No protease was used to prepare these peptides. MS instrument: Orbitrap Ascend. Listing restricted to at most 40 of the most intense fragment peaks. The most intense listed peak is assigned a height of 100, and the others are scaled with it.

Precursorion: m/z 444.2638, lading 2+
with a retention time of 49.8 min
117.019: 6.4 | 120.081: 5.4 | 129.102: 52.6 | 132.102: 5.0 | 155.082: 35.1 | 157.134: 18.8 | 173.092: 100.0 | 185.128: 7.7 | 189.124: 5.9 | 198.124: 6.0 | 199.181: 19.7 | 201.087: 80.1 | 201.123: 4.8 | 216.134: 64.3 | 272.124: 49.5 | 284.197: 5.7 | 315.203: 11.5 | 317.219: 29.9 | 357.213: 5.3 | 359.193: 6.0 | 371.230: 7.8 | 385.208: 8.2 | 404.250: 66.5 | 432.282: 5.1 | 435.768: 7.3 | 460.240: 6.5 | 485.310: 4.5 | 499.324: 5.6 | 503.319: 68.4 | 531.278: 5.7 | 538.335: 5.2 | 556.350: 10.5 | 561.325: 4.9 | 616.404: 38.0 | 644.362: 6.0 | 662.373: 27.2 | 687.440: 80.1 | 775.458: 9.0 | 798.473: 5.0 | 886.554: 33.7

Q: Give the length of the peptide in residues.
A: Peptide length = 9 residues.

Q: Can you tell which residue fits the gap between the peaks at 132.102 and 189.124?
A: The separation is 57.022, consistent with glycine (G) at residue mass 57.021.

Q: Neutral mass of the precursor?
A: Using (m/z − 1.00728) × 2, the mass is 886.513 Da.

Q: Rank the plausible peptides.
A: AEALVSKGL (99%)

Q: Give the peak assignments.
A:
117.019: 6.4 unknown | 120.081: 5.4 unknown | 129.102: 52.6 unknown | 132.102: 5.0 y1 | 155.082: 35.1 unknown | 157.134: 18.8 internal-AL-CO | 173.092: 100.0 a2 | 185.128: 7.7 internal-AL | 189.124: 5.9 y2 | 198.124: 6.0 internal-SK-H2O | 199.181: 19.7 unknown | 201.087: 80.1 b2 | 201.123: 4.8 unknown | 216.134: 64.3 internal-SK | 272.124: 49.5 b3 | 284.197: 5.7 internal-ALV | 315.203: 11.5 internal-VSK | 317.219: 29.9 y3 | 357.213: 5.3 a4 | 359.193: 6.0 unknown | 371.230: 7.8 internal-ALVS | 385.208: 8.2 b4 | 404.250: 66.5 y4 | 432.282: 5.1 unknown | 435.768: 7.3 unknown | 460.240: 6.5 unknown | 485.310: 4.5 y5-H2O | 499.324: 5.6 unknown | 503.319: 68.4 y5 | 531.278: 5.7 unknown | 538.335: 5.2 unknown | 556.350: 10.5 unknown | 561.325: 4.9 unknown | 616.404: 38.0 y6 | 644.362: 6.0 unknown | 662.373: 27.2 unknown | 687.440: 80.1 y7 | 775.458: 9.0 unknown | 798.473: 5.0 y8-H2O | 886.554: 33.7 unknown

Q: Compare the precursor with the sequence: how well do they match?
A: With a calculated m/z of 444.2635, the error comes to +0.7 ppm.